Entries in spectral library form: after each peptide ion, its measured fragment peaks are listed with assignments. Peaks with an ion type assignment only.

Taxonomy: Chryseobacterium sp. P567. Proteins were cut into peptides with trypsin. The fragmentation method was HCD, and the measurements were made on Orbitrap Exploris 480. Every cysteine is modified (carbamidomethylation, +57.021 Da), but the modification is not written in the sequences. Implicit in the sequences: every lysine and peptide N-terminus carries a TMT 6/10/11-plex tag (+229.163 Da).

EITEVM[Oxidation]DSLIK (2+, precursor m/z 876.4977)
[230.170, 19] <tag ion>, [331.219, 3] <a1>, [359.213, 12] <b1>, [376.276, 20] <y1>, [444.302, 3] <a2>,
[472.296, 7] <b2>, [489.360, 5] <y2>, [573.344, 3] <b3>, [602.447, 3] <y3>, [674.391, 2] <a4>,
[689.476, 13] <y4>, [702.387, 11] <b4>, [773.461, 9] <a5>, [801.459, 8] <b5>, [804.503, 4] <y5>,
[844.496, 100] <precursor-CH4SO++>, [867.491, 4] <precursor-H2O++>, [887.541, 5] <y6-CH4SO>, [951.539, 2] <y6>, [986.609, 3] <y7-CH4SO>,
[999.518, 8] <b7-CH4SO>, [1063.515, 2] <b7>, [1086.554, 3] <b8-CH4SO>, [1115.649, 2] <y8-CH4SO>, [1216.700, 5] <y9-CH4SO>,
[1312.724, 3] <b10-CH4SO>, [1329.785, 3] <y10-CH4SO>
Certainty: 0.99